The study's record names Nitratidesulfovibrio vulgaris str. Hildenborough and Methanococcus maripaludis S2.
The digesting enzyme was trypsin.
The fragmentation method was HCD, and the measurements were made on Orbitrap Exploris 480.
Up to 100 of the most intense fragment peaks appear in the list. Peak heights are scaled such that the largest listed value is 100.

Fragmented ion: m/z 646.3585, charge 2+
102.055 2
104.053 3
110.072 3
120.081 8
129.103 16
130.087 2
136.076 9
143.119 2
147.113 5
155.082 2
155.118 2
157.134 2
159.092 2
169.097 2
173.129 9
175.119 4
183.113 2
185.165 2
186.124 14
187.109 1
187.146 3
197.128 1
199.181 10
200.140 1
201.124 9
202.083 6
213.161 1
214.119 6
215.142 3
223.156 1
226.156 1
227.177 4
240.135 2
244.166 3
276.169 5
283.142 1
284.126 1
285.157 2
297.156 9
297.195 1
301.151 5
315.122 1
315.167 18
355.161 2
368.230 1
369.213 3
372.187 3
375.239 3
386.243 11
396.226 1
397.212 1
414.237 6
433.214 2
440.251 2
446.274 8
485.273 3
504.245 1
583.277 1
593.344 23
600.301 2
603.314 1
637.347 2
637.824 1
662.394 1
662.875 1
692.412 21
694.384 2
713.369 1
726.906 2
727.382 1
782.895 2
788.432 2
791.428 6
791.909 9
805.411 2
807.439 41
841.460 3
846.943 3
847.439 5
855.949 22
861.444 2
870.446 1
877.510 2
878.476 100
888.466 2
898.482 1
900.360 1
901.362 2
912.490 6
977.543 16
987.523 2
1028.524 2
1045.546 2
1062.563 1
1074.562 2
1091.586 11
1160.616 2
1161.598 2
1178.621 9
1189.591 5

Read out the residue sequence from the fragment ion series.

Precursor record: m/z 646.3585 | charge 2+ | neutral mass 1290.702 Da.

y series, read from the C-terminus, starting from water plus a proton (19.018):
y1 175.119: +156.101 = R
y2 276.169: +101.050 = T
y3 375.239: +99.070 = V
y4 446.274: +71.035 = A
y5 593.344: +147.070 = F
y6 692.412: +99.068 = V
y7 807.439: +115.027 = D
y8 878.476: +71.037 = A
y9 977.543: +99.067 = V
y10 1091.586: +114.043 = N
y11 1178.621: +87.035 = S
Between the last y ion and the whole peptide (MH+): 113.09 = L/I

b ions in order from the N-terminus, measured from a proton (1.007):
b2 201.124: +200.117 = possibly L/I + S, or T + V (order not shown)
b3 315.167: +114.043 = N
b4 414.237: +99.070 = V
b5 485.273: +71.036 = A
b6 600.301: +115.028 = D

LSNVADVFAVTR is the matched peptide, and its calculated mass is 1290.693 Da. The ladders do not distinguish L from I.

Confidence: confident, 99%
Peak identities:
175.12: y1
276.17: y2
375.24: y3
446.27: y4
593.34: y5
692.41: y6
807.44: y7
878.48: y8
977.54: y9
1091.59: y10
1178.62: y11
201.12: b2
315.17: b3
414.24: b4
485.27: b5
600.30: b6
861.44: y8-NH3
1074.56: y10-NH3
1160.62: y11-H2O
1161.60: y11-NH3
183.11: b2-H2O
297.16: b3-H2O
396.23: b4-H2O
397.21: b4-NH3
583.28: b6-NH3
173.13: a2
386.24: a4
637.35: precursor-H2O²⁺
186.12: int NV-CO
202.08: int SN
214.12: int NV
283.14: int SNV-H2O
285.16: int NVA
301.15: int SNV
372.19: int SNVA
120.08: imm. F